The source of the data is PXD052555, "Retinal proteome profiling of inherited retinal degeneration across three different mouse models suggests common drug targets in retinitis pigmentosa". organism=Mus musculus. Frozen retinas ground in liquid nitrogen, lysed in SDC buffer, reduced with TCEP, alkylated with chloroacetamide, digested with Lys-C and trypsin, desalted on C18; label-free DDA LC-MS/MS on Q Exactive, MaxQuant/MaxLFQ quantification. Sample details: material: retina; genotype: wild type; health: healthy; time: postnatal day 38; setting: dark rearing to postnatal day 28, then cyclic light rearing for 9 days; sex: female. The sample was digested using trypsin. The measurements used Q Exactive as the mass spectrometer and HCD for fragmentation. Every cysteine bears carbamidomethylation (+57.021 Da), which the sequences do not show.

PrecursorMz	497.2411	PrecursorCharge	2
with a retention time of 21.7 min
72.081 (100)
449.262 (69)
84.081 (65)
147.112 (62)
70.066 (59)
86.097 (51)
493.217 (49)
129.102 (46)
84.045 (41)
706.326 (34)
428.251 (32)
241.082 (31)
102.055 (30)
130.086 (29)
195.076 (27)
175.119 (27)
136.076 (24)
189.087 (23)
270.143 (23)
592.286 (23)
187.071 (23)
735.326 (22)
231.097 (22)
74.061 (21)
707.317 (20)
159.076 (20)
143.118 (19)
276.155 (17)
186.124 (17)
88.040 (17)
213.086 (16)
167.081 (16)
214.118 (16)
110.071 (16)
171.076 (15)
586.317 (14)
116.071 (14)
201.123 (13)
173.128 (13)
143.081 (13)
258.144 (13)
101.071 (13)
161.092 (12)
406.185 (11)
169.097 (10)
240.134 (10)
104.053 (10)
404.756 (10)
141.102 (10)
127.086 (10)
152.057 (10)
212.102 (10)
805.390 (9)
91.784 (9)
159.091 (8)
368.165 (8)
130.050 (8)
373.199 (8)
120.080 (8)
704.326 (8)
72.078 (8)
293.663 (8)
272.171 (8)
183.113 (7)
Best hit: STVNVSACR
How sure: 99%
Mods: only the fixed ones; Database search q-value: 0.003; From protein: High mobility group nucleosome-binding domain-containing protein 3 (Hmgn3, A0A087WSB8); Position in protein: 93-101; Protein's organism: Mus musculus; Measured neutral mass: 992.468 Da
What each peak is: 72.081 is imm. V | 74.061 is imm. T | 161.092 is a2 | 171.076 is b2-H2O | 175.119 is y1 | 189.087 is b2 | 240.134 is internal-VSA-H2O | 258.144 is internal-VSA | 270.143 is b3-H2O | 406.185 is y3 | 493.217 is y4 | 592.286 is y5 | 706.326 is y6 | 805.390 is y7